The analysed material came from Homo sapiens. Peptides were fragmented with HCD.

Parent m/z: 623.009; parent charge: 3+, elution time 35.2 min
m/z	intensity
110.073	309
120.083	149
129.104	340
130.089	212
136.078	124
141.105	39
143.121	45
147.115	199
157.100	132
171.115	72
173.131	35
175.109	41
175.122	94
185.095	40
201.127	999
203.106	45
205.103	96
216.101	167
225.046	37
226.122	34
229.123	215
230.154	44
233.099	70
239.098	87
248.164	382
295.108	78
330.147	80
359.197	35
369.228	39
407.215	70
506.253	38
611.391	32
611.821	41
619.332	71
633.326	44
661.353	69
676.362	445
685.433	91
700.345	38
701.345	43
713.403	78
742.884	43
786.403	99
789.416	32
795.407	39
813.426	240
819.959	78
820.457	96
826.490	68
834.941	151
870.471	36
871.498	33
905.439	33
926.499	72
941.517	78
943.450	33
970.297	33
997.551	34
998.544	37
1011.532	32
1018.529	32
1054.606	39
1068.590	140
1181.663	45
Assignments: 110.073 imm(H), 129.104 y1-H2O, 130.089 y1-NH3, 143.121 a1, 147.115 y1, 171.115 b1, 230.154 y2-H2O, 248.164 y2, 359.197 y3-H2O, 407.215 y7^2, 506.253 y4, 619.332 y5, 676.362 y6, 795.407 y7-H2O, 813.426 y7, 926.499 y8, 941.517 b8, 997.551 y9, 1054.606 b9, 1068.590 y10, 1181.663 y11
Peptide: [Acetyl]-KQVC[Carbamidomethyl]KIAALHGLEETK - 90%
PTMs: acetylation on the N-terminus and carbamidomethylation on C4
Molecular formula: C81H139N23O25S
Intensity explained: 43%
Species: Homo sapiens
Precursor neutral mass: 1866.005 Da
Order not shown by the fragments: Q2-K5